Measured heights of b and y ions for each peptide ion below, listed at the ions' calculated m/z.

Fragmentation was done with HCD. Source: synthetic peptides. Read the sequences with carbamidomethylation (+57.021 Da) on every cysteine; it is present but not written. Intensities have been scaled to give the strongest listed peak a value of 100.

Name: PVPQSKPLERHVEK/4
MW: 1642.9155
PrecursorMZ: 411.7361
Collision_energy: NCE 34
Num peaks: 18
147.113 41 y1+
197.128 28 b2+
276.155 13 y2+
336.526 7 y8+++
375.224 5 y3+
422.240 5 b4+
455.759 5 y7++
483.272 100 y12+++
504.285 79 y8++
512.283 4 y4+
568.333 7 y9++
611.849 31 y10++
668.384 5 y5+
675.878 25 y11++
724.404 6 y12++
797.426 12 y6+
910.510 9 y7+
1007.563 27 y8+

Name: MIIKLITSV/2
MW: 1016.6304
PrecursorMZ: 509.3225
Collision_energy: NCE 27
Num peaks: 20
118.086 20 y1+
205.118 48 y2+
245.132 48 b2+
306.166 13 y3+
356.743 1 b6++
358.216 6 b3+
387.260 1 y7++
407.267 2 b7++
419.250 3 y4+
443.802 2 y8++
450.783 3 b8++
486.311 4 b4+
532.334 3 y5+
599.395 12 b5+
660.429 20 y6+
712.479 21 b6+
773.513 100 y7+
813.527 21 b7+
886.597 16 y8+
900.559 14 b8+

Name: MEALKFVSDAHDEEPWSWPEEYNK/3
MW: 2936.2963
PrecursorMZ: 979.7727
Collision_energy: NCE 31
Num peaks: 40
147.113 10 y1+
261.090 52 b2+
261.156 20 y2+
332.127 100 b3+
390.182 1 y6++
424.219 20 y3+
445.212 14 b4+
511.255 3 b9++
553.262 16 y4+
573.307 4 b5+
615.303 5 b11++
668.304 4 y10++
672.816 14 b12++
682.304 5 y5+
720.375 12 b6+
737.338 13 b13++
779.357 97 y6+
801.859 20 b14++
819.443 9 b7+
850.385 4 b15++
906.475 2 b8+
923.389 4 y14++
943.425 3 b16++
958.908 2 y15++
965.436 18 y7+
986.941 4 b17++
1021.502 6 b9+
1052.468 19 y8+
1059.937 1 y17++
1092.539 8 b10+
1183.006 4 y19++
1229.598 2 b11+
1238.548 6 y9+
1247.053 3 y20++
1335.600 31 y10+
1344.625 2 b12+
1464.643 3 y11+
1473.668 2 b13+
1602.710 6 b14+
1708.713 3 y13+

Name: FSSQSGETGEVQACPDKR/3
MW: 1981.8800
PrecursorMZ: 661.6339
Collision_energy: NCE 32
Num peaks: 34
175.119 15 y1+
235.108 36 b2+
258.150 3 y4++
303.214 78 y2+
322.140 3 b3+
338.166 2 y5++
373.684 2 y6++
418.241 3 y3+
437.714 6 y7++
450.198 3 b4+
487.248 10 y8++
515.294 44 y4+
537.230 4 b5+
551.769 4 y9++
580.280 20 y10++
630.804 36 y11++
675.324 35 y5+
695.325 12 y12++
723.294 2 b7+
723.836 54 y13++
746.361 48 y6+
767.352 100 y14++
831.381 14 y15++
874.420 51 y7+
874.897 45 y16++
881.364 2 b9+
918.413 25 y17++
973.488 28 y8+
1010.406 4 b10+
1102.531 6 y9+
1159.552 19 y10+
1260.600 12 y11+
1446.664 4 y13+
1533.696 6 y14+

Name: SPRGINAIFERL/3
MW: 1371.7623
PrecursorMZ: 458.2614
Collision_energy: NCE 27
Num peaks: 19
132.102 2 y1+
256.153 1 b5++
282.661 7 y4++
288.203 3 y2+
313.174 4 b6++
339.203 2 y5++
341.193 1 b3+
348.693 13 b7++
405.235 1 b8++
417.246 12 y3+
511.299 4 b5+
564.314 100 y4+
594.846 1 y10++
625.342 10 b6+
677.398 15 y5+
696.379 58 b7+
748.435 5 y6+
809.463 6 b8+
862.478 1 y7+

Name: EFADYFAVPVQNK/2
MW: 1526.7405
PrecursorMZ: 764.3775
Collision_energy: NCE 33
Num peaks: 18
147.113 2 y1+
261.156 8 y2+
277.118 11 b2+
348.155 2 b3+
389.214 11 y3+
463.182 4 b4+
488.283 3 y4+
585.336 100 y5+
626.246 3 b5+
684.404 15 y6+
755.441 15 y7+
773.314 1 b6+
844.351 2 b7+
902.509 15 y8+
943.420 1 b8+
1065.573 5 y9+
1180.600 3 y10+
1251.637 3 y11+

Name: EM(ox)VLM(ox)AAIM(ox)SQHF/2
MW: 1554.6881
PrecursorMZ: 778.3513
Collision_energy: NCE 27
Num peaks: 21
277.085 32 b2+
303.145 14 y2+
376.154 28 b3+
431.204 1 y3+
489.238 8 b4+
518.236 14 y4+
534.236 7 y9++
590.778 8 y10++
636.273 5 b5+
640.312 3 y11++
665.271 23 y5+
695.812 1 b12++
707.310 3 b6+
713.830 2 y12++
778.355 100 y6+
849.392 27 y7+
891.431 2 b8+
920.429 43 y8+
1067.465 37 y9+
1180.549 19 y10+
1279.617 9 y11+

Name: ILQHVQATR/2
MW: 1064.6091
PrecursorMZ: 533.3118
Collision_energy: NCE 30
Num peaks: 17
175.119 16 y1+
227.175 21 b2+
276.167 8 y2+
347.204 14 y3+
355.234 15 b3+
356.198 48 y6++
420.228 28 y7++
475.262 49 y4+
476.770 67 y8++
492.293 11 b4+
574.331 62 y5+
591.361 7 b5+
711.390 100 y6+
719.420 2 b6+
790.457 2 b7+
839.448 70 y7+
952.532 8 y8+

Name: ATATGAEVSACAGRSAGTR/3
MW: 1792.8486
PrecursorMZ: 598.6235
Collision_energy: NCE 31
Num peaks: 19
173.092 40 b2+
175.119 3 y1+
244.129 11 b3+
345.177 5 b4+
402.198 2 b5+
468.227 1 y9++
473.235 1 b6+
491.257 1 y5+
503.746 5 y10++
547.262 26 y11++
596.796 32 y12++
602.278 1 b7+
652.307 2 b14++
661.318 36 y13++
696.836 27 y14++
725.347 100 y15++
775.871 76 y16++
811.389 77 y17++
861.913 2 y18++

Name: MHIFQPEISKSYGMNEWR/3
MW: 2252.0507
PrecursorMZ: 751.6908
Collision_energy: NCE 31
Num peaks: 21
175.119 14 y1+
269.107 100 b2+
361.198 20 y2+
382.191 40 b3+
529.259 8 b4+
604.284 3 y4+
629.288 9 y10++
657.318 24 b5+
685.830 4 y11++
735.324 4 y5+
792.346 19 y6+
798.877 37 y13++
883.413 3 b7+
936.441 22 y15++
955.409 21 y7+
992.983 17 y16++
1042.441 44 y8+
1170.536 8 y9+
1257.568 15 y10+
1370.652 4 y11+
1596.748 10 y13+

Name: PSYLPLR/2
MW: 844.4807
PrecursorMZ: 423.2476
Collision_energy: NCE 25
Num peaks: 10
175.119 7 y1+
185.092 35 b2+
249.674 1 y4++
288.203 1 y2+
348.155 19 b3+
385.256 47 y3+
461.239 8 b4+
498.340 27 y4+
661.403 71 y5+
748.435 100 y6+

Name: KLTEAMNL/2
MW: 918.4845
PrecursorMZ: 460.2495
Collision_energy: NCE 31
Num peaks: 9
132.102 43 y1+
242.186 11 b2+
246.145 25 y2+
343.234 11 b3+
377.185 2 y3+
472.277 17 b4+
543.314 100 b5+
674.354 46 b6+
788.397 24 b7+